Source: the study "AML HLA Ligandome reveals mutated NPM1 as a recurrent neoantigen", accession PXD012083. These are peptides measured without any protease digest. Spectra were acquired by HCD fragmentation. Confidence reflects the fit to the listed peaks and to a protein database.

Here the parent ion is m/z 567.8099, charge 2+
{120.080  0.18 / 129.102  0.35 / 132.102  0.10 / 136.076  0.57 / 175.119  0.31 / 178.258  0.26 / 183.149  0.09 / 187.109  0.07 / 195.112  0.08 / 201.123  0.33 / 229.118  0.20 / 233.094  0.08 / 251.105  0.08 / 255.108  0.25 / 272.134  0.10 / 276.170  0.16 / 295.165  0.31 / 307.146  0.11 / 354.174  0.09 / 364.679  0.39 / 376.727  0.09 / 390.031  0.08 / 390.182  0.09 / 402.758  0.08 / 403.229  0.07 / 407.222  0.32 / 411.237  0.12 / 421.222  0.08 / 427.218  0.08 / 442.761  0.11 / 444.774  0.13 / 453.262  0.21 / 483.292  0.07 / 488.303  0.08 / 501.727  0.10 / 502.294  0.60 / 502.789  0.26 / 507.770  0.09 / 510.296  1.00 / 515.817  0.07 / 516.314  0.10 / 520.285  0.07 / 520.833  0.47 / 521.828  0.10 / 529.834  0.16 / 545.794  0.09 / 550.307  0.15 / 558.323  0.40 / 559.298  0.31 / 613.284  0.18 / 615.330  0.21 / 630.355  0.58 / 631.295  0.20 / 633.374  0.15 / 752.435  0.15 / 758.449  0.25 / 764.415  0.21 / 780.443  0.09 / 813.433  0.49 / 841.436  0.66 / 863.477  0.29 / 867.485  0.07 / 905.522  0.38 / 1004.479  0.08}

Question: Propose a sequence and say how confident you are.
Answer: DRVMIIRTM (very strong)

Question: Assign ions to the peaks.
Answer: 233.094 is y2-H2O | 251.105 is y2 | 255.108 is b2-NH3 | 272.134 is b2 | 354.174 is b3-NH3 | 390.182 is y3-NH3 | 442.761 is b7++ | 510.296 is y8++ | 520.285 is y4 | 559.298 is parent-NH3++ | 615.330 is b5 | 633.374 is y5 | 764.415 is y6 | 863.477 is y7 | 867.485 is b7-NH3

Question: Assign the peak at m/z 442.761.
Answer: The ion observed at m/z 442.761 is b7++. It represents the first 7 residues (DRVMIIR), charge 2+.

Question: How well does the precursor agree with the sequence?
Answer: A theoretical m/z of 567.8097 puts the error at +0.3 ppm.

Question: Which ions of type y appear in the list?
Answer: y2, y4, y5, y6, y7 and y8.

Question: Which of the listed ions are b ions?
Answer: b2, b5 and b7.